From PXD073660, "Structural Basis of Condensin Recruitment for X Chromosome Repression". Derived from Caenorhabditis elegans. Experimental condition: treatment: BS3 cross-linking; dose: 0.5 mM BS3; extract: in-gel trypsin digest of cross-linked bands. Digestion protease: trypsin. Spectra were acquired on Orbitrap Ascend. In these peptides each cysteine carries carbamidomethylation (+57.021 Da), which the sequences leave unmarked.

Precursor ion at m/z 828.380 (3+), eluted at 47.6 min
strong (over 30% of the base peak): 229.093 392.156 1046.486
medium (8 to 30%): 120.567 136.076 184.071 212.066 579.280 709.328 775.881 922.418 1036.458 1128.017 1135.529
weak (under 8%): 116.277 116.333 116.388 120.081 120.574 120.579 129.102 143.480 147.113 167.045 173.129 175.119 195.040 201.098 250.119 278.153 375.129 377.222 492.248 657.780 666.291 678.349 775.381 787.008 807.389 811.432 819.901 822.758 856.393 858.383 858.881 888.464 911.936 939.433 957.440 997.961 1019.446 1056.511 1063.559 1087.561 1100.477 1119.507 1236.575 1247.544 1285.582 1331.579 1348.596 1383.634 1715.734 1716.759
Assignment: NNYPGDRPADFTVNDEVSDVMK (99%)
Modified residues: none; Bonds covered: 16 of 21; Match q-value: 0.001; Source protein: Condensin complex subunit dpy-26 (dpy-26, G5EGE9); Protein positions: 588-609; Cleavage: one end was not made by the enzyme
Interpreted peaks:
y1	147.113
y2	278.153
y3	377.222
y4	492.248
y5	579.280
y6	678.349
y7	807.389
y8	922.418
y9	1036.458
y10	1135.529
y11	1236.575
y12	1383.634
y16++	911.936
y18++	997.961
y19++	1046.486
y20++	1128.017
b2	229.093
b3	392.156
b10	1100.477
b11	1247.544
b12	1348.596
y1-H2O	129.102
y20-NH3++	1119.507
b2-NH3	212.066
b3-NH3	375.129
b12-NH3++	666.291
a2	201.098
immonium F	120.081
immonium Y	136.076